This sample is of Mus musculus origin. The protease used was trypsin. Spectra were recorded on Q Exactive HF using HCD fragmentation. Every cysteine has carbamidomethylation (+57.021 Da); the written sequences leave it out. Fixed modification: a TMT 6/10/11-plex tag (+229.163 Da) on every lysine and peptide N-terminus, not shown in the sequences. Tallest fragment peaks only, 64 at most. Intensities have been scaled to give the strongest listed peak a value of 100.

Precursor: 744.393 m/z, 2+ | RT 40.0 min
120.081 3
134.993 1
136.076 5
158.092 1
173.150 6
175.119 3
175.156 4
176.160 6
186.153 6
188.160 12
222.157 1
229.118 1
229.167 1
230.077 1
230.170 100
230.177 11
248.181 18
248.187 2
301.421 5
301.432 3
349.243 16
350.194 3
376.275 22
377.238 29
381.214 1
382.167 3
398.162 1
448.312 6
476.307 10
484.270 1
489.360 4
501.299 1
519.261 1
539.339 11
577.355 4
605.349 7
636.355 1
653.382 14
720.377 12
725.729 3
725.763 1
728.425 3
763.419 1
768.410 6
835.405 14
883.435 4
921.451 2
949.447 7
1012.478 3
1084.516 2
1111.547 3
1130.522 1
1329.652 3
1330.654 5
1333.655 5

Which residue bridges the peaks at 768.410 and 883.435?
Measured gap 115.025 versus residue mass 115.027: a match to aspartate (D).

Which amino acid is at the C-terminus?
That is lysine (K).

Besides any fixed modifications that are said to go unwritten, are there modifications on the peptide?
None.

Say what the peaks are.
376.28 -> y1, 539.34 -> y2, 653.38 -> y3, 768.41 -> y4, 883.44 -> y5, 1012.48 -> y6, 1111.55 -> y7, 377.24 -> b1, 476.31 -> b2, 605.35 -> b3, 720.38 -> b4, 835.41 -> b5, 949.45 -> b6, 636.36 -> y3-17, 349.24 -> a1, 448.31 -> a2, 577.36 -> a3, 921.45 -> a6, 229.12 -> int VE, 230.08 -> int DN, 120.08 -> immonium F, 136.08 -> immonium Y, 230.17 -> cleaved tag

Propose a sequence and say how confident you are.
FVEDDNYK
Probability correct: 0.99
Alternative assignments: none close

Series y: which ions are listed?
y1, y2, y3, y4, y5, y6 and y7.

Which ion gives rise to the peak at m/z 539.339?
The ion y2 gives the peak at m/z 539.339; it corresponds to the last 2 residues (YK), charge 1+.

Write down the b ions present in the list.
b1, b2, b3, b4, b5 and b6.

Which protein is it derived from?
Ras-specific guanine nucleotide-releasing factor RalGPS1 (Ralgps1, A2AR50), residues 274 to 281; it is shared, with other genes numbering 1.